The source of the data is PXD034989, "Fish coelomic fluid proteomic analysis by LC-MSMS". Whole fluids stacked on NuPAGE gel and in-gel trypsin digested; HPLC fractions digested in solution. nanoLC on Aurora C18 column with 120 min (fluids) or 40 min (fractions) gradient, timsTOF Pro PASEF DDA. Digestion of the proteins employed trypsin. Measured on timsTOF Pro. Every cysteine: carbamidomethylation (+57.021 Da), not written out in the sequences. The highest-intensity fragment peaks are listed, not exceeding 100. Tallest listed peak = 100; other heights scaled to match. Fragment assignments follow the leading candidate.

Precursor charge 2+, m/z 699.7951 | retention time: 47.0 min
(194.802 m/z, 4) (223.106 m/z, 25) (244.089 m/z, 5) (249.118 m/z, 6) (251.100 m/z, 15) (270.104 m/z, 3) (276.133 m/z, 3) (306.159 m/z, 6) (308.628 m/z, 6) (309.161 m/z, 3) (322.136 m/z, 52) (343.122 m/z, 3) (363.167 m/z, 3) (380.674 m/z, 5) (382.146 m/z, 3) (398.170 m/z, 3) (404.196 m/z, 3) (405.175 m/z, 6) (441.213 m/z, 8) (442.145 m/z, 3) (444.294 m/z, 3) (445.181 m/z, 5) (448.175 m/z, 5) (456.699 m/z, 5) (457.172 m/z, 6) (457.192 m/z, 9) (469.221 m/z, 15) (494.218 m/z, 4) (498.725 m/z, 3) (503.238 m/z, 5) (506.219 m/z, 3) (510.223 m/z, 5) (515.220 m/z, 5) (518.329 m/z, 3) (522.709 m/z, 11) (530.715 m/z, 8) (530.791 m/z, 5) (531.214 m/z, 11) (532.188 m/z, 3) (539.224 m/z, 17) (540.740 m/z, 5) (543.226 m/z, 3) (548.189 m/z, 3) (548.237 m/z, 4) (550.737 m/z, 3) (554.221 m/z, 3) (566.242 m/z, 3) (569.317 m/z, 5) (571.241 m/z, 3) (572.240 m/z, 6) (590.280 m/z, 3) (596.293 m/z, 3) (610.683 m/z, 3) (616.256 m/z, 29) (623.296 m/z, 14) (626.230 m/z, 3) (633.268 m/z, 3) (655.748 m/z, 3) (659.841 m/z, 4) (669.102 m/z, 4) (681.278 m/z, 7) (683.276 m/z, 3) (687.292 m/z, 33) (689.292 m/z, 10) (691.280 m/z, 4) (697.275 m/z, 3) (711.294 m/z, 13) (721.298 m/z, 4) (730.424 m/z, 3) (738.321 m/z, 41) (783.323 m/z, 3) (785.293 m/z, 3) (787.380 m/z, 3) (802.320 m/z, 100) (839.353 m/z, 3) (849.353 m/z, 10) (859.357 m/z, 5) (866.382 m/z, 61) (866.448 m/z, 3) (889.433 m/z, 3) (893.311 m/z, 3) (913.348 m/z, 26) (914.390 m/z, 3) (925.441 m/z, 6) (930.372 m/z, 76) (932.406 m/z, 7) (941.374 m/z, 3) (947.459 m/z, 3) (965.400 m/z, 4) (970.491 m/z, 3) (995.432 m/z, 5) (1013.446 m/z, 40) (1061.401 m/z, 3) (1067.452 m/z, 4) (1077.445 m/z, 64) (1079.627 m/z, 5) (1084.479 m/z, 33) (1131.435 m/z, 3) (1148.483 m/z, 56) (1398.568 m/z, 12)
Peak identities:
  306.159 y(2)
  469.221 y(3)
  616.256 y(4)
  687.292 y(5)
  802.320 y(6)
  1077.445 y(8)
  539.224 y(8)++
  1148.483 y(9)
  251.100 b(2)
  322.136 b(3)
  783.323 b(7)
  930.372 b(8)
  623.296 y(5)-CH4SO
  738.321 y(6)-CH4SO
  785.293 y(6)-NH3
  866.382 y(7)-CH4SO
  1013.446 y(8)-CH4SO
  530.715 y(8)-NH3++
  1084.479 y(9)-CH4SO
  223.106 a(2)
  691.280 precursor-NH3++
  1398.568 precursor
  276.133 internal FQ
  442.145 internal M[Oxidation]YM
Assignment: SYAFQDAM[Oxidation]YMR
Match probability: 0.99
PTMs: oxidation on M8 | Precursor mass error: +0.9 ppm | Measured neutral mass: 1397.576 Da